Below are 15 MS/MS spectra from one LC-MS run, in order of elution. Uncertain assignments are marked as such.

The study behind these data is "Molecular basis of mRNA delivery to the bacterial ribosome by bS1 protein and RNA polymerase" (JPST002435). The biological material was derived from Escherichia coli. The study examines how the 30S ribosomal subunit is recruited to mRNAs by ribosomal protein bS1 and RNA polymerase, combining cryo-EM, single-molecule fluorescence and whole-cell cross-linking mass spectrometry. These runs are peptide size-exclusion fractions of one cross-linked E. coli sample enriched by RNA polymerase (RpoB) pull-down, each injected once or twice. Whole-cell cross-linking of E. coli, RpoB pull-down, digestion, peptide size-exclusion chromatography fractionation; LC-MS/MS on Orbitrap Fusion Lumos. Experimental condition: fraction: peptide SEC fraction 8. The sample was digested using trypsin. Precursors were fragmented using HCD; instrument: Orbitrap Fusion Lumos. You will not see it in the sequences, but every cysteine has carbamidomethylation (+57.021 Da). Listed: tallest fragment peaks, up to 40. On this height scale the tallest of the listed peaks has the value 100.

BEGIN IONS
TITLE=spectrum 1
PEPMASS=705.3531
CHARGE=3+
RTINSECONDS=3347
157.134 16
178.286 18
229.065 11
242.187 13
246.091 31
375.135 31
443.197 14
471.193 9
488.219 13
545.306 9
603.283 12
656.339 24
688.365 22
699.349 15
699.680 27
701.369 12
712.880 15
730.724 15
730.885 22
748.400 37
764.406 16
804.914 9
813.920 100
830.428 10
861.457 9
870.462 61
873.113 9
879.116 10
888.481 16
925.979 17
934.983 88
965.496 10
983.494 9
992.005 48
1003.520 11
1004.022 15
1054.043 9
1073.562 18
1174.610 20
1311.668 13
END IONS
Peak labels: 545.306: y4; 688.365: y5; 888.481: y7; 1073.562: y9; 1174.610: y10; 1311.668: y11; 656.339: y11²⁺; 712.880: y12²⁺; 748.400: y13²⁺; 813.920: y14²⁺; 870.462: y15²⁺; 934.983: y16²⁺; 992.005: y17²⁺; 246.091: b2; 375.135: b3; 488.219: b4; 804.914: y14-H2O²⁺; 861.457: y15-H2O²⁺; 925.979: y16-H2O²⁺; 983.494: y17-NH3²⁺; 229.065: b2-NH3; 471.193: b4-NH3; 699.349: parent-H2O³⁺; 699.680: parent-NH3³⁺
Peptide call: MNELMALHTGQSLE[+14.0157]QIER, probability 85% or something else, probability 15%
PTMs: methylation on E14
Formula: C88H148N26O30S2
Share of listed intensity explained: 76%
Backbone bonds with an ion: 12 of 17
Order not shown by the fragments: G10-Q11, S12-L13, Q15-R18

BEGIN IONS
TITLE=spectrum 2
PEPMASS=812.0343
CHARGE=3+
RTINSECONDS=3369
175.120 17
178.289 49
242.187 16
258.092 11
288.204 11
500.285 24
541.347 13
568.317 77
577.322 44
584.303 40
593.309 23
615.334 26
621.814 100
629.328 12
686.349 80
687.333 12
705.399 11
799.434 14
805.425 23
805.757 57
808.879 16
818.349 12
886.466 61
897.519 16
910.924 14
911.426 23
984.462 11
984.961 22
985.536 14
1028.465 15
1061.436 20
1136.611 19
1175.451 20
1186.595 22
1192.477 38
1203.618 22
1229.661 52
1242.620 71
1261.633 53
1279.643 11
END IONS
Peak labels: 175.120: y1; 500.285: y4; 629.328: y5; 686.349: y6; 799.434: y7; 886.466: y8; 985.536: y9; 1242.620: y11; 621.814: y11²⁺; 687.333: y12²⁺; 808.879: y14²⁺; 818.349: b7; 1061.436: b9; 1192.477: b10; 1175.451: b10-NH3; 258.092: PC internal
Peptide call: SNQNTCIN[+0.9840]QMPCVSLGEPVER, probability 75% or SNQNTCINQ[+0.9840]MPCVSLGEPVER, probability 15%

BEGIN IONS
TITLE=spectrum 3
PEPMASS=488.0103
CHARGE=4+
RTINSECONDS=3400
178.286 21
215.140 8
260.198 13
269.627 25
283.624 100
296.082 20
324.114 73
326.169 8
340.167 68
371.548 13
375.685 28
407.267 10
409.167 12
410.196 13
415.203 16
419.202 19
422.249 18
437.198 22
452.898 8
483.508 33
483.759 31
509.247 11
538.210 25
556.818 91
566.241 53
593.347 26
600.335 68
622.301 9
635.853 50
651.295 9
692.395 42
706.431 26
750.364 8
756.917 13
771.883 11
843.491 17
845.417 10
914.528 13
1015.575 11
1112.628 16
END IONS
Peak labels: -
Peptide call: no peptide assigned

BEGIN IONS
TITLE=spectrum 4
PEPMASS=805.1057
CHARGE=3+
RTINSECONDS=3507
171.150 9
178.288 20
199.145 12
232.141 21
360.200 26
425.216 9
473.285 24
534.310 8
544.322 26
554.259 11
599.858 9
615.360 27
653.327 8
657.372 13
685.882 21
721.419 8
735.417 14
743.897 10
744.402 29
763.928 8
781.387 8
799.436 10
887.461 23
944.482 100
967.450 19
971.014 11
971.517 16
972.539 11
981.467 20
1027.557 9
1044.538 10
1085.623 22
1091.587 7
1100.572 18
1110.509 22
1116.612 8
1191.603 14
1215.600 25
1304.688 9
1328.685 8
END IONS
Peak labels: 232.141: y2; 360.200: y3; 473.285: y4; 544.322: y5; 615.360: y6; 744.402: y7; 887.461: y8; 944.482: y9; 1100.572: y11; 1215.600: y12; 1328.685: y13; 199.145: b2; 972.539: b9; 1085.623: b10; 599.858: b11²⁺; 657.372: b12²⁺; 685.882: b13²⁺; 735.417: b14²⁺; 763.928: b15²⁺; 971.014: b19²⁺; 1027.557: b20²⁺; 1091.587: b21²⁺; 534.310: b10-H2O²⁺; 171.150: a2; 799.436: parent-NH3³⁺; 971.517: b19²⁺ isotope
Peptide call: VVINKDTTTIIDGVGE[+14.0157]EAAIQGR, probability 85% or something else, probability 15%
PTMs: methylation on E16
Formula: C103H177N29O37
Share of listed intensity explained: 74%
Backbone bonds with an ion: 14 of 22
Order not shown by the fragments: I3-T9, G22-R23

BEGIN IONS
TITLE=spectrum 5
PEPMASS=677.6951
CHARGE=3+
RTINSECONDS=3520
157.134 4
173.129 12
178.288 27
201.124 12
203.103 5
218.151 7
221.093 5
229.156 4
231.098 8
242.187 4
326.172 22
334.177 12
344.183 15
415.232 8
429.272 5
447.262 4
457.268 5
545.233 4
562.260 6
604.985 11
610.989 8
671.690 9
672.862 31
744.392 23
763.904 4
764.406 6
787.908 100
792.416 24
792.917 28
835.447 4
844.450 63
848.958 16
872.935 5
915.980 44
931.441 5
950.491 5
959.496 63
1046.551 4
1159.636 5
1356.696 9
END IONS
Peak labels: 218.151: y2; 1046.551: y9; 1159.636: y10; 672.862: y12²⁺; 787.908: y14²⁺; 844.450: y15²⁺; 915.980: y16²⁺; 610.989: y16³⁺; 959.496: y17²⁺; 201.124: b2; 344.183: b3; 457.268: b4; 835.447: y15-H2O²⁺; 950.491: y17-H2O²⁺; 326.172: b3-H2O; 173.129: a2; 429.272: a4; 671.690: parent-H2O³⁺; 203.103: SE[+14.0157]-CO internal; 231.098: SE[+14.0157] internal
Peptide call: ISE[+14.0157]LSE[+14.0157]GQIDTLRDEVAK, probability 90%
PTMs: methylation on E3 and methylation on E6
Formula: C86H147N23O33
Share of listed intensity explained: 67%
Backbone bonds with an ion: 8 of 17
Order not shown by the fragments: S5-E6, G7-Q8, D10-V16, A17-K18

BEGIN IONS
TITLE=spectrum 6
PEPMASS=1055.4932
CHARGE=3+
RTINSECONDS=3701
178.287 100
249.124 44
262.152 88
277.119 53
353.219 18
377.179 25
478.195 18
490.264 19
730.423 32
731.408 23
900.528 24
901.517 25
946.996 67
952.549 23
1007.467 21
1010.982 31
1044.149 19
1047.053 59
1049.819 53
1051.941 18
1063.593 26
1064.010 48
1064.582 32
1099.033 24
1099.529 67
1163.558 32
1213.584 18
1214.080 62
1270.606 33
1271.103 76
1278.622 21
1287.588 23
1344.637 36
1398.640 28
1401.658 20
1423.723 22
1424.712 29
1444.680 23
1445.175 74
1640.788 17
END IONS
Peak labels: 262.152: y2; 377.179: y3; 490.264: y4; 731.408: y6; 901.517: y8; 1064.582: y9; 1424.712: y13; 1640.788: y15; 1099.033: y20²⁺; 1213.584: y22²⁺; 1270.606: y23²⁺; 1444.680: y26²⁺; 277.119: b2; 478.195: b4; 249.124: a2; 1049.819: parent-NH3³⁺; 1271.103: y23²⁺ isotope; 1445.175: y26²⁺ isotope
Peptide call: FESNFNTQATNRNTDGSTDYGILQIN[+0.9840]SR, probability 90%
PTMs: deamidation on N26
Formula: C132H202N40O51
Share of listed intensity explained: 46%
Backbone bonds with an ion: 13 of 27
Order not shown by the fragments: F1-E2, S3-N4, T7-Q8, A9-N13, T14-D15, G16-D19, G21-I22, L23-Q24, S27-R28

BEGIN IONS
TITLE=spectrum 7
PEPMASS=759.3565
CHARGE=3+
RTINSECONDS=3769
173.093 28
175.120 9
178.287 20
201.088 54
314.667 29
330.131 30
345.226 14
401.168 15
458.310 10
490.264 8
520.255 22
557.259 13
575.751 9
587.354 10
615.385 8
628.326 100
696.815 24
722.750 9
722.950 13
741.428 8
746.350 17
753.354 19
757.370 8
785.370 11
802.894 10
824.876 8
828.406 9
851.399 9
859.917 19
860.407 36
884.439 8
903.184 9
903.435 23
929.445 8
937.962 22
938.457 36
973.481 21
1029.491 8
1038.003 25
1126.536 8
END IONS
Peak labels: 175.120: y1; 628.326: y5; 314.667: y5²⁺; 757.370: y6; 828.406: y7; 520.255: y9²⁺; 1126.536: y10; 696.815: y12²⁺; 746.350: y13²⁺; 802.894: y14²⁺; 860.407: y15²⁺; 938.457: y17²⁺; 201.088: b2; 330.131: b3; 401.168: b4; 557.259: b6; 785.370: b8; 884.439: b9; 851.399: y15-H2O²⁺; 929.445: y17-H2O²⁺; 1029.491: y19-H2O²⁺; 173.093: a2; 753.354: parent-H2O³⁺
Peptide call: AEEAGVDLVEISPNAEPPVCR plus an aluminium ion in place of three protons (+23.958 Da), site not determined, probability 90%

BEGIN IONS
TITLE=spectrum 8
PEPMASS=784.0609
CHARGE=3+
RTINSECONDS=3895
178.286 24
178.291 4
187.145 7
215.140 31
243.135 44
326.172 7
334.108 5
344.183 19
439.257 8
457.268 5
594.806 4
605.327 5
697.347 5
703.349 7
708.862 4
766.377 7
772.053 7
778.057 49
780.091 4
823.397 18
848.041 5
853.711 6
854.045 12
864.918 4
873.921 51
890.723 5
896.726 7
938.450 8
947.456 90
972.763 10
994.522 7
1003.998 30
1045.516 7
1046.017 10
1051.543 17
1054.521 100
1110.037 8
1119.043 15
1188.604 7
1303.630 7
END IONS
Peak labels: 605.327: y5; 994.522: y8; 1051.543: y9; 1188.604: y10; 594.806: y10²⁺; 1303.630: y11; 708.862: y12²⁺; 766.377: y13²⁺; 823.397: y14²⁺; 873.921: y15²⁺; 947.456: y16²⁺; 1003.998: y17²⁺; 1054.521: y18²⁺; 703.349: y18³⁺; 1119.043: y19²⁺; 243.135: b2; 344.183: b3; 457.268: b4; 938.450: y16-H2O²⁺; 1045.516: y18-H2O²⁺; 1046.017: y18-NH3²⁺; 1110.037: y19-H2O²⁺; 326.172: b3-H2O; 439.257: b4-H2O; 864.918: b15-NH3²⁺; 215.140: a2; 778.057: parent-H2O³⁺
Peptide call: IETLFTNDLDHGP[+15.9949]YISETLR, probability 70% or something else, probability 30%

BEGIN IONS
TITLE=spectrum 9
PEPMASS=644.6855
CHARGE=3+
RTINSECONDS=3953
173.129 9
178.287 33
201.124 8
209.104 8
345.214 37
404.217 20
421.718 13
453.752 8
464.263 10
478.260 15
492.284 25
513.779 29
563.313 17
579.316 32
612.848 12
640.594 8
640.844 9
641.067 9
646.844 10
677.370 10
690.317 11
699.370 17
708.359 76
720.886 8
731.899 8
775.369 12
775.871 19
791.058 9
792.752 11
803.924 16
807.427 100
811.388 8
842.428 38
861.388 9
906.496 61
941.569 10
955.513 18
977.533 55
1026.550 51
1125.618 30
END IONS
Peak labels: 345.214: y3; 492.284: y4; 579.316: y5; 708.359: y6; 807.427: y7; 404.217: y7²⁺; 906.496: y8; 453.752: y8²⁺; 977.533: y9; 699.370: b6; 842.428: b7; 421.718: b7²⁺; 955.513: b8; 478.260: b8²⁺; 1026.550: b9; 513.779: b9²⁺; 1125.618: b10; 563.313: b10²⁺; 612.848: b11²⁺; 677.370: b12²⁺; 720.886: b13²⁺
Peptide call: VKDDLQE[+14.0157]LAVVESFPTK, probability 85% or something else, probability 15%
PTMs: methylation on E7
Formula: C87H142N20O29
Share of listed intensity explained: 76%
Backbone bonds with an ion: 9 of 16
Order not shown by the fragments: V1-Q6, P15-K17

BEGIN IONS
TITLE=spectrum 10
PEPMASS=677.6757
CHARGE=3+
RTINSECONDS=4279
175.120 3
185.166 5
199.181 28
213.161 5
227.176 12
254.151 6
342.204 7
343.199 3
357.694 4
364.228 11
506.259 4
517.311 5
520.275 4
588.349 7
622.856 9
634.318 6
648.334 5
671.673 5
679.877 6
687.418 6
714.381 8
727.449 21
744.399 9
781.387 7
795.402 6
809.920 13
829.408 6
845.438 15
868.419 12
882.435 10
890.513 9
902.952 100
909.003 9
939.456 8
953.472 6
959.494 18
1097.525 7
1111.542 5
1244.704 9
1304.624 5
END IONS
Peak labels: 175.120: y1; 506.259: y4; 634.318: y5; 781.387: y6; 868.419: y7; 939.456: y8; 1097.525: y10; 343.199: b4; 254.151: b3-H2O; 671.673: parent-H2O³⁺
Peptide call: ASLATE[+14.0157]SFISAASFQETTR, probability 25% or ASLATESFISAASFQE[+14.0157]TTR, probability 5% or something else, probability 70%

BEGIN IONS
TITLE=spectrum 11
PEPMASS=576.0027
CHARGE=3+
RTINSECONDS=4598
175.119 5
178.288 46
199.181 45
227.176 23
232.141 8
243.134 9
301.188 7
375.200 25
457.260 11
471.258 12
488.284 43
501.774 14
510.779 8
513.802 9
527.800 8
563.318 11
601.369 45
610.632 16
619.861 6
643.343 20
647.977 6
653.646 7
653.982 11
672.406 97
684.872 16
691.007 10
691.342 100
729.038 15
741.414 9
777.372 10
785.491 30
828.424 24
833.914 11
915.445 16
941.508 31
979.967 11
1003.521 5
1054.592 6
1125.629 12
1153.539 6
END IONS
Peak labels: 175.119: y1; 232.141: y2; 375.200: y3; 488.284: y4; 601.369: y5; 301.188: y5²⁺; 672.406: y6; 785.491: y7; 828.424: b8; 941.508: b9; 471.258: b9²⁺; 1054.592: b10; 527.800: b10²⁺; 1125.629: b11; 563.318: b11²⁺; 619.861: b12²⁺; 199.181: LL-CO internal; 227.176: LL internal
Peptide call: LKGNTGE[+14.0157]NLLALLE[+14.0157]GR, probability 80% or LK[+14.0157]GNTGENLLALLE[+14.0157]GR, probability 10%

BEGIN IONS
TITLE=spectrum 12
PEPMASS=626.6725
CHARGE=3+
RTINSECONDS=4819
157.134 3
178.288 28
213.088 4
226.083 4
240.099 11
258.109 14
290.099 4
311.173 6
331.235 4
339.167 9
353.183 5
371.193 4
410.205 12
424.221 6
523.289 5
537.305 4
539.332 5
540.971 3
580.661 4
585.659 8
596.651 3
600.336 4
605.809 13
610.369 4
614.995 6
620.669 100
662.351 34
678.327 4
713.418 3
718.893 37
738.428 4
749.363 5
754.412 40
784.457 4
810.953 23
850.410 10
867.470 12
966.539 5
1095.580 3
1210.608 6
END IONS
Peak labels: 331.235: y3; 539.332: y5; 610.369: y6; 738.428: y7; 867.470: y8; 966.539: y9; 1095.580: y10; 1210.608: y11; 605.809: y11²⁺; 662.351: y12²⁺; 718.893: y13²⁺; 754.412: y14²⁺; 810.953: y15²⁺; 540.971: y15³⁺; 258.109: b2; 371.193: b3; 240.099: b2-H2O; 353.183: b3-H2O; 424.221: b4-H2O; 537.305: b5-H2O; 620.669: parent-H2O³⁺
Peptide call: E[+14.0157]NLALLDEVEQAAHALK, probability 90%
PTMs: methylation on E1
Formula: C82H136N22O28
Share of listed intensity explained: 73%
Backbone bonds with an ion: 12 of 16
Order not shown by the fragments: E1-N2, A13-H14, A15-K17

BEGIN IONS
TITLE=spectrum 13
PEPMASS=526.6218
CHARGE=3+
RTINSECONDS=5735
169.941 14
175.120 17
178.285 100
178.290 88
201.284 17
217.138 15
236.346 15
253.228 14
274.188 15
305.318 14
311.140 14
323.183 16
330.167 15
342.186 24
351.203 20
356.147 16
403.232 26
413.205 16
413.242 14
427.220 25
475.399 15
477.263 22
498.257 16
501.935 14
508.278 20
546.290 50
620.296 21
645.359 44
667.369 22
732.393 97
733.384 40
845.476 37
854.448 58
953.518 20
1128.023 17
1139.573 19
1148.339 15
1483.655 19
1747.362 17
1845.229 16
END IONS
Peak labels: 175.120: y1; 274.188: y2; 403.232: y3; 546.290: y4; 645.359: y5; 323.183: y5²⁺; 732.393: y6; 845.476: y7; 667.369: y11²⁺; 620.296: b5; 733.384: b6; 217.138: a2; 330.167: SVE[+14.0157] internal; 342.186: PMI internal
Peptide call: IMFPMIISVE[+14.0157]EVR, probability 85% or something else, probability 15%
PTMs: methylation on E10
Formula: C72H120N16O19S2
Share of listed intensity explained: 41%
Backbone bonds with an ion: 9 of 12
Order not shown by the fragments: I1-M2, F3-M5

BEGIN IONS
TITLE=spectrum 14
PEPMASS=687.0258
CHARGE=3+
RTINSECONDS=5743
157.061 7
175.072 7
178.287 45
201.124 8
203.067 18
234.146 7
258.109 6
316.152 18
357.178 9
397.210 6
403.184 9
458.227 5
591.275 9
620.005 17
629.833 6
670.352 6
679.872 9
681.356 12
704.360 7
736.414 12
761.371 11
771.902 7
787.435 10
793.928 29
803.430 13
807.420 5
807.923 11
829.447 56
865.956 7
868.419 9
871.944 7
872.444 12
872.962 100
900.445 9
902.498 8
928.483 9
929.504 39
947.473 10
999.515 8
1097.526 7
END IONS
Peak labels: -
Peptide call: unidentified

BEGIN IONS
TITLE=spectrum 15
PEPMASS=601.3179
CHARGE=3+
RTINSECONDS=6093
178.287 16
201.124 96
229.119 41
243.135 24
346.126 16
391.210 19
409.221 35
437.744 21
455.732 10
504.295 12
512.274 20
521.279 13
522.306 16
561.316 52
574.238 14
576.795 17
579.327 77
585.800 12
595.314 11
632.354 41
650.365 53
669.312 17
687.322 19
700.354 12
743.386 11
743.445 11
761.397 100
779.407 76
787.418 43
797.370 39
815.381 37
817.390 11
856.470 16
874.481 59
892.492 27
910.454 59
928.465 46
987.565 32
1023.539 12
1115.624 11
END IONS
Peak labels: 409.221: y3; 522.306: y4; 579.327: y5; 650.365: y6; 761.397: y7; 874.481: y8; 437.744: y8²⁺; 987.565: y9; 1115.624: y10; 787.418: y14²⁺; 229.119: b2; 574.238: b5; 687.322: b6; 815.381: b7; 928.465: b8; 391.210: y3-H2O; 504.295: y4-H2O; 561.316: y5-H2O; 632.354: y6-H2O; 743.386: y7-H2O; 856.470: y8-H2O; 669.312: b6-H2O; 797.370: b7-H2O; 910.454: b8-H2O; 1023.539: b9-H2O; 201.124: a2; 595.314: parent-H2O³⁺; 243.135: EL internal; 346.126: SEE internal
Peptide call: DLSEELQILE[-18.0106]AGLFSR, probability 80% or something else, probability 20%